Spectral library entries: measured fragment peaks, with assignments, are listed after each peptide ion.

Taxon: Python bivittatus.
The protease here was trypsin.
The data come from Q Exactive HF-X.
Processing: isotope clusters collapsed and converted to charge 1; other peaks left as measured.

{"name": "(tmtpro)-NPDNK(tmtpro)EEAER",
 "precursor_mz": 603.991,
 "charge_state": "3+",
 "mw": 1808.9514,
 "ions": [[1654.838, 100], [1810.960, 92], [1649.822, 52], [1499.723, 22], [175.119, 21, "y1"], [1391.706, 20, "y9"], [1489.684, 20], [1180.633, 17], [419.257, 16, "b1"], [1496.712, 13], [1024.510, 11], [1502.725, 11], [631.337, 10, "b3"], [1637.815, 9], [1481.693, 9], [375.198, 9, "y3"], [1237.589, 8], [1632.800, 8], [1487.685, 8], [230.170, 7], [1498.718, 7], [1681.831, 6], [1581.797, 5], [323.225, 5], [504.241, 5, "y4"], [305.214, 5, "intact tag"], [818.918, 4], [1177.682, 4, "b5"], [718.888, 4], [1494.714, 4], [359.135, 4], [1471.661, 4], [110.072, 3], [158.093, 3, "y1-17"], [1019.491, 3], [1793.932, 3], [753.880, 3], [1426.676, 3], [1528.716, 3], [1507.814, 3]]}
Confidence: 0.99

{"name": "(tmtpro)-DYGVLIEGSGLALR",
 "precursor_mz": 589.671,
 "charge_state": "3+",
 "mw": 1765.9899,
 "ions": [[739.394, 100, "b4"], [802.441, 62, "y8"], [673.398, 58, "y7"], [852.478, 56, "b5"], [640.326, 54, "b3"], [692.425, 25], [711.399, 21, "a4"], [565.333, 19], [678.417, 16], [916.527, 15], [595.373, 13], [175.119, 12, "y1"], [399.166, 12], [529.345, 11, "y5"], [915.525, 10, "y9"], [784.431, 10, "y8-18"], [418.298, 10], [508.341, 10], [420.241, 10, "b1"], [616.377, 9, "y6"], [199.180, 8, "int LI-28"], [359.240, 8, "y3"], [1028.609, 6, "y10"], [614.419, 5], [583.304, 5, "b2"], [451.320, 5], [501.335, 5], [650.422, 5], [243.134, 4, "int IE"], [215.139, 4, "int IE-28"], [824.484, 4, "a5"], [256.144, 4], [288.203, 4, "y2"], [185.092, 4], [227.175, 3, "int LI"], [1012.578, 3], [230.170, 3], [305.214, 3, "intact tag"], [284.139, 3], [342.213, 3, "y3-17"]]}
Confidence: 0.99

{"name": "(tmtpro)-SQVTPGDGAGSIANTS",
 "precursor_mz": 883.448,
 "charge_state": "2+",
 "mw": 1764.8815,
 "ions": [[720.421, 100, "b4"], [619.373, 37, "b3"], [1243.623, 19, "b11-18"], [1765.950, 15], [989.522, 15, "b7"], [1117.579, 14, "b9"], [520.305, 13, "b2"], [216.098, 12, "int NT"], [1261.634, 12, "b11"], [702.410, 12, "b4-18"], [1046.542, 12, "b8"], [303.130, 10, "y3-18"], [524.210, 9], [1174.602, 9, "b10"], [189.087, 8, "y2-18"], [270.108, 8, "int PGD"], [374.167, 8, "y4-18"], [591.379, 7, "a3"], [287.135, 7, "int ANT"], [392.246, 7, "b1"], [327.130, 7, "int PGDG"], [304.114, 6, "y3-17"], [676.432, 6], [542.220, 6], [1374.718, 6, "b12"], [676.394, 5], [1225.613, 5], [398.167, 5, "int PGDGA"], [207.097, 5, "y2"], [1608.835, 5], [186.087, 5, "int AN"], [1604.818, 5], [637.294, 5], [654.356, 5], [1445.754, 4, "b13"], [692.426, 4, "a4"], [1356.707, 4, "b12-18"], [773.485, 4], [455.188, 4, "int PGDGAG"], [1046.471, 4, "y12"]]}
Confidence: 0.99

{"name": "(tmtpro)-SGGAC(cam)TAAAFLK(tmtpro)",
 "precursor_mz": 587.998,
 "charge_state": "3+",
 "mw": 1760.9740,
 "ions": [[451.320, 100, "y1"], [729.384, 83], [891.430, 76, "b7-18"], [564.404, 60, "y2"], [288.203, 45], [577.327, 44, "b4"], [747.395, 38], [820.394, 37, "b6-18"], [711.472, 36, "y3"], [120.081, 36, "Imm-F"], [506.289, 34, "b3"], [646.347, 34], [737.357, 27, "b5"], [468.278, 25], [838.404, 24, "b6"], [782.510, 17, "y4"], [289.167, 16], [305.214, 15, "intact tag"], [981.480, 13], [110.072, 13], [153.066, 13], [766.323, 13], [1607.886, 12], [323.225, 11], [175.119, 11], [230.170, 11], [727.431, 11], [800.421, 11], [580.363, 10], [634.352, 10], [475.320, 9], [909.441, 9, "b7"], [772.427, 8], [1051.515, 8, "b9"], [711.374, 8], [226.118, 7], [115.087, 7], [594.352, 7], [440.283, 7], [388.288, 7]]}
Confidence: 0.99

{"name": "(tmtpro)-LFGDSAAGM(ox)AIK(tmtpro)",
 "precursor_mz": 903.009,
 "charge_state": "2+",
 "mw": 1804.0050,
 "ions": [[1742.017, 100], [1580.880, 84], [451.320, 56, "y1"], [418.299, 42, "b1"], [136.076, 40], [602.289, 39], [1806.004, 32], [737.416, 29, "b4"], [328.132, 27], [305.214, 24, "intact tag"], [385.154, 21], [1782.727, 19], [2070.106, 19], [1539.940, 18], [1644.874, 18], [323.225, 17], [1004.606, 17, "y8-64"], [233.180, 16], [230.170, 16], [390.304, 15, "a1"], [564.404, 15, "y2"], [775.501, 14, "y5-64"], [565.367, 13, "b2"], [635.442, 13, "y3"], [404.283, 12], [1023.544, 11, "b8"], [846.537, 11, "y6-64"], [1291.701, 10], [1647.876, 10], [1323.722, 10, "y11-64"], [1178.618, 9], [824.448, 9, "b5"], [1106.581, 8, "b9-64"], [896.489, 8], [2404.036, 8], [175.119, 8], [376.288, 8], [319.172, 7], [537.373, 7, "a2"], [232.177, 7]]}
Confidence: 0.99